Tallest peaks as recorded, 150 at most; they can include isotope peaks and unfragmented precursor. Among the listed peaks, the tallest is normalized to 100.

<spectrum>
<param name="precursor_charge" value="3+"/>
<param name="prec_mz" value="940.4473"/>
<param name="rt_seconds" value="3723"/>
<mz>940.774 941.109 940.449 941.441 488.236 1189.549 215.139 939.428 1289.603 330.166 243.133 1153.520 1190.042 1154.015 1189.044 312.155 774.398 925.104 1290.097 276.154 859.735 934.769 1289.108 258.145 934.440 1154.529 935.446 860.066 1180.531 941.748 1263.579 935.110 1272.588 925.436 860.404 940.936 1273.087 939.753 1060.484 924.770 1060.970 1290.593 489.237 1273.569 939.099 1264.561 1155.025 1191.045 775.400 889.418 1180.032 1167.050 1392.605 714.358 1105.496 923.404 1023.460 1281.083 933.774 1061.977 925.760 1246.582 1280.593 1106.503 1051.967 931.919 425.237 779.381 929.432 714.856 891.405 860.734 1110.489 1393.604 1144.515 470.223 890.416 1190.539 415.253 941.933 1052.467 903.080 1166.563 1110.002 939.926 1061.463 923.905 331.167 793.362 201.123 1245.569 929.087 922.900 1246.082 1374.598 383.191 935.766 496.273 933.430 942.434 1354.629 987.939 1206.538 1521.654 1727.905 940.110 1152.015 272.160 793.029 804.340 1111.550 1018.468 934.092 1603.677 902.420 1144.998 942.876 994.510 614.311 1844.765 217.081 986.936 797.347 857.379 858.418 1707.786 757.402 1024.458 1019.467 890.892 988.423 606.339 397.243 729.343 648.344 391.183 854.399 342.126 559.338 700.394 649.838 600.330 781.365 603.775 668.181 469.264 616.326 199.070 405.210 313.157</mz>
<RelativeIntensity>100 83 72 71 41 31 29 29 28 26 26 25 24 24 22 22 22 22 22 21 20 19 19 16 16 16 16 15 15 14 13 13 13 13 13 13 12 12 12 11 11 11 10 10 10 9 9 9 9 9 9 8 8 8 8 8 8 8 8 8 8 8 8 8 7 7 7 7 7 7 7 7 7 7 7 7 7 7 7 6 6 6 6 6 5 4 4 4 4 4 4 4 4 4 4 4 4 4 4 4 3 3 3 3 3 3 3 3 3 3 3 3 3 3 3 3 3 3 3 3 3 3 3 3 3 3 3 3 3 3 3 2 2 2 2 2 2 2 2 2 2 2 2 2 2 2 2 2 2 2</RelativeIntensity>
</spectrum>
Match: LESIASVFKDHAEEGTSEDGTKPDEK, probability 99%
Mods: none
Elemental formula: C119H187N31O48
Mass error: +2.0 ppm
Explained intensity: 53%
Source protein: G patch domain-containing protein 8 (GPATCH8, Q9UKJ3)
Position in protein: 312-337
Precursor neutral mass: 2818.320 Da
Labelled peaks: [(488.236, "y4"), (1189.549, "y22^2 iso1"), (215.139, "a2"), (1289.603, "y24^2 iso1"), (330.166, "b3"), (243.133, "b2"), (1153.520, "y21^2"), (1190.042, "y22^2 iso2"), (1154.015, "y21^2 iso1"), (1189.044, "y22^2"), (312.155, "b3-H2O"), (774.398, "y7"), (1290.097, "y24^2 iso2"), (276.154, "y2"), (859.735, "y24^3"), (934.769, "precursor-H2O^3 iso1"), (1289.108, "y24^2"), (258.145, "y2-H2O"), (934.440, "precursor-H2O^3"), (935.446, "precursor-H2O^3 iso3"), (860.066, "y24^3 iso1"), (1180.531, "y22-NH3^2"), (1263.579, "y12"), (935.110, "precursor-H2O^3 iso2"), (1272.588, "b24^2"), (860.404, "y24^3 iso2"), (1273.087, "b24^2 iso1"), (1060.484, "y19^2"), (1290.593, "y24^2 iso3"), (489.237, "y4 iso1"), (775.400, "y7 iso1"), (889.418, "y8"), (1180.032, "y22-H2O^2"), (1392.605, "y13"), (714.358, "b13^2"), (1105.496, "y10"), (923.404, "y17^2 iso1"), (1023.460, "b19^2"), (1280.593, "y24-NH3^2"), (1106.503, "y10 iso1"), (1051.967, "b20^2"), (425.237, "b4-H2O"), (714.856, "b13^2 iso1"), (860.734, "y24^3 iso3"), (1393.604, "y13 iso1"), (1144.515, "y21-H2O^2"), (470.223, "y4-H2O"), (890.416, "y8 iso1"), (1190.539, "y22^2 iso3"), (1052.467, "b20^2 iso1"), (1166.563, "b22^2"), (1110.002, "y20^2"), (923.905, "y17^2 iso2"), (331.167, "b3 iso1"), (201.123, "internal SI"), (1245.569, "y23^2"), (922.900, "y17^2"), (1374.598, "y13-H2O"), (496.273, "b5-H2O"), (1206.538, "y11"), (1521.654, "y14"), (272.160, "internal SIA"), (1018.468, "y9"), (1144.998, "y21-NH3^2"), (614.311, "b11^2"), (1844.765, "y17"), (217.081, "internal ES"), (986.936, "y18^2"), (1019.467, "y9 iso1"), (391.183, "y3"), (342.126, "internal PDE"), (700.394, "b7"), (649.838, "b12^2"), (603.775, "y11^2"), (616.326, "y5"), (199.070, "internal ES-H2O"), (405.210, "internal ASVF"), (313.157, "b3-H2O iso1")]

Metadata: Sample organism: Homo sapiens. Conditions of this sample: strain: LoVo. Proteins were subjected to digestion with trypsin. Fragmentation type: HCD.